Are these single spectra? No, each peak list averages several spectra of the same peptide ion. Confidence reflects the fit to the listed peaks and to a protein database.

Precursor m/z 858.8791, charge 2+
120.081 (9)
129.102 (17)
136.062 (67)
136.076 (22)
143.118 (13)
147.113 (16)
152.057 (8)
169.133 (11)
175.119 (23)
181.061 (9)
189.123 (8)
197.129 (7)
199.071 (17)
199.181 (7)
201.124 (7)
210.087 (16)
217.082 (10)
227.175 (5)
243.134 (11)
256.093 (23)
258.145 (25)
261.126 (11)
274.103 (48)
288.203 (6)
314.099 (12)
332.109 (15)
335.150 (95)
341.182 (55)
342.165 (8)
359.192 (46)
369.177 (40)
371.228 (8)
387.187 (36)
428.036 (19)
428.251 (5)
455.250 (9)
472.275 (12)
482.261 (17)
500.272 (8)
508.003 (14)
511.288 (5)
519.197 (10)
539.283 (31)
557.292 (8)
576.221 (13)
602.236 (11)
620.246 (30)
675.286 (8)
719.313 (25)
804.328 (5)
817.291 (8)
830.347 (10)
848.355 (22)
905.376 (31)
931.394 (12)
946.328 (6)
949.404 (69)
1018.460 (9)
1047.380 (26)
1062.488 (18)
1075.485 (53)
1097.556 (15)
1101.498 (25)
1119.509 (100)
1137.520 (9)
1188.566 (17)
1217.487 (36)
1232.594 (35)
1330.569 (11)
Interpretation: ESGLLGLTEVTS(+79.97)DC(+57.02)R
Certainty: strong
Other possibilities: ESGLLGLTEVT(+79.97)SDC(+57.02)R (very weak)
Too few site-determining ions to place the modification firmly.
Elemental formula: C66H114N19O30PS
Bonds covered: 10 of 14
Protein match: Acetate kinase (ackA, P0A6A3)
Fragment annotation (best match): 175.12 -> y1; 335.15 -> y2; 817.29 -> y6; 946.33 -> y7; 1047.38 -> y8; 1217.49 -> y10; 1330.57 -> y11; 217.08 -> b2; 274.10 -> b3; 387.19 -> b4; 500.27 -> b5; 557.29 -> b6; 519.20 -> y4-H3PO4; 620.25 -> y5-H3PO4; 719.31 -> y6-H3PO4; 848.36 -> y7-H3PO4; 949.40 -> y8-H3PO4; 1062.49 -> y9-H3PO4; 1119.51 -> y10-H3PO4; 1232.59 -> y11-H3PO4; 199.07 -> b2-H2O; 256.09 -> b3-H2O; 369.18 -> b4-H2O; 482.26 -> b5-H2O; 539.28 -> b6-H2O; 359.19 -> a4; 472.28 -> a5; 199.18 -> internal-LL-CO; 201.12 -> internal-VT; 227.18 -> internal-LL; 258.15 -> internal-SGL; 371.23 -> internal-SGLL

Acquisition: The biological material was derived from Escherichia coli. Fragmentation technique: HCD.